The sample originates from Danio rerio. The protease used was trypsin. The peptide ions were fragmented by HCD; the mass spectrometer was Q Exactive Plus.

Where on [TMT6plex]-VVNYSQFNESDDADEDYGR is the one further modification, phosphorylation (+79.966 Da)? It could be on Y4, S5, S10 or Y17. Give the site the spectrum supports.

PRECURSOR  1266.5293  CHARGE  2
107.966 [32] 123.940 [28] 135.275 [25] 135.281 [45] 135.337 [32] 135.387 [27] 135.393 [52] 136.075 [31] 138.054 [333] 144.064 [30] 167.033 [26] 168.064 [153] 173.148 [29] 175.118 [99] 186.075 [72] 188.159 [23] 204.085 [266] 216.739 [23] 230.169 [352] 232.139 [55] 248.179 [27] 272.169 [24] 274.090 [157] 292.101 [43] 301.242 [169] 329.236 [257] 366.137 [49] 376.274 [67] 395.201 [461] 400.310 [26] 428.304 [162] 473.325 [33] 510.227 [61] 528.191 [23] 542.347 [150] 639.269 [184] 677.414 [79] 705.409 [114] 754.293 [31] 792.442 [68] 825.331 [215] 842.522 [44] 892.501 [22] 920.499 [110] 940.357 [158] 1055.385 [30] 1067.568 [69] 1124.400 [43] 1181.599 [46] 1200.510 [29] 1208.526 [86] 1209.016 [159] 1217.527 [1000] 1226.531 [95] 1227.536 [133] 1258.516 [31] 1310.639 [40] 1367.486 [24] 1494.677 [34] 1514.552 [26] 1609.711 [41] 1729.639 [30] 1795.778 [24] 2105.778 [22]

Supporting ion data: b5 at 792.442, b6 at 920.499 and b7 at 1067.568. Fit: S10, not S5. ion(s): b4 at 705.409, b6 at 920.499 and b7 at 1067.568 | fits: S10 | does not fit: Y4. With the modification on S10 there is a fit to y3 at 395.201, y5 at 639.269 and y7 at 825.331; with it on Y17 there is not. site: S10 | peptide: [TMT6plex]-VVNYSQFNES[Phospho]DDADEDYGR.

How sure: almost certain, 99%
Assigned peaks:
* 175.118 = y1 +R
* 232.139 = y2 +G
* 395.201 = y3 +Y
* 510.227 = y4 +D
* 639.269 = y5 +E
* 754.293 = y6 +D
* 825.331 = y7 +A
* 940.357 = y8 +D
* 1055.385 = y9 +D
* 528.191 = y9++
* 329.236 = b1 +[TMT6plex]-V
* 428.304 = b2 +V
* 542.347 = b3 +N
* 705.409 = b4 +Y
* 792.442 = b5 +S
* 920.499 = b6 +Q
* 1067.568 = b7 +F
* 1181.599 = b8 +N
* 1310.639 = b9 +E
* 1124.400 = y10-H3PO4
* 1367.486 = y12-H3PO4
* 1514.552 = y13-H3PO4
* 1729.639 = y15-H3PO4
* 1609.711 = b12-H3PO4
* 1795.778 = b14-H3PO4
* 301.242 = a1
* 400.310 = a2
* 677.414 = a4
* 892.501 = a6
* 1217.527 = precursor-H3PO4++
* 136.075 = immonium Y
* 230.169 = whole tag